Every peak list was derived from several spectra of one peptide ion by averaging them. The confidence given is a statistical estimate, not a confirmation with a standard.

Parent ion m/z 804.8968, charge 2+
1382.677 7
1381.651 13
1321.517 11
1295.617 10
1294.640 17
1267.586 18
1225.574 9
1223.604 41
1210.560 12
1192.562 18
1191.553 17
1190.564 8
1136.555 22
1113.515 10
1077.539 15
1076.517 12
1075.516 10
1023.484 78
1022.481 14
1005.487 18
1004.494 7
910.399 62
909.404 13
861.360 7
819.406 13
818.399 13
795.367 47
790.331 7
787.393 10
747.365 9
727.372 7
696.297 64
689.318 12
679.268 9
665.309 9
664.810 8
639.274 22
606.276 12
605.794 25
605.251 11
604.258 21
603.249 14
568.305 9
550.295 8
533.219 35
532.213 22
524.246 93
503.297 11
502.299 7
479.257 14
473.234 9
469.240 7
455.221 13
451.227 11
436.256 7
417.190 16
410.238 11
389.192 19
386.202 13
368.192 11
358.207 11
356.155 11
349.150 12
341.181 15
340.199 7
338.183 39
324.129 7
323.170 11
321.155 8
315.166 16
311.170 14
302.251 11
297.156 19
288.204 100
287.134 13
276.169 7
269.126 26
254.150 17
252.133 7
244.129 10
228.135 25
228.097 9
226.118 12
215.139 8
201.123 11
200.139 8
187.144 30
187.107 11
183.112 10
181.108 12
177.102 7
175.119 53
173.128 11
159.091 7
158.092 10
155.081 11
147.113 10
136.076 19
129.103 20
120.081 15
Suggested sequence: AGVSASIIN(+0.98)VGN(+0.98)GEYR (prob. 99%)
Modified residues: deamidation on N9 and deamidation on N12 | Share of listed intensity explained: 47% | Backbone bonds with an ion: 12 of 15 | Protein's organism: Escherichia coli | Order not shown by the fragments: A1-V3, G13-E14
Fragment ions: Imm-Y = 136.076, y1-NH3 = 158.092, internal SI-CO = 173.128, y1 = 175.119, internal SI-H2O = 183.112, internal VS = 187.107, a3 = 200.139, internal SI = 201.123, internal GVS-H2O = 226.118, b3 = 228.135, internal GVS = 244.129, b4-H2O = 297.156, b4 = 315.166, y2-NH3 = 321.155, y2 = 338.183, a5 = 358.207, b5-H2O = 368.192, b5 = 386.202, b6-H2O = 455.221, b6 = 473.234, y4 = 524.246, b7-H2O = 568.305, y5 = 639.274, y6-NH3 = 679.268, y6 = 696.297, y7 = 795.367, y8 = 910.399, y9-H2O = 1005.487, y9 = 1023.484, y10 = 1136.555, y11 = 1223.604, y12 = 1294.640, y13 = 1381.651, y13 isotope = 1382.677

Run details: The sample was sourced from Escherichia coli. Tandem mass spectra were obtained by HCD.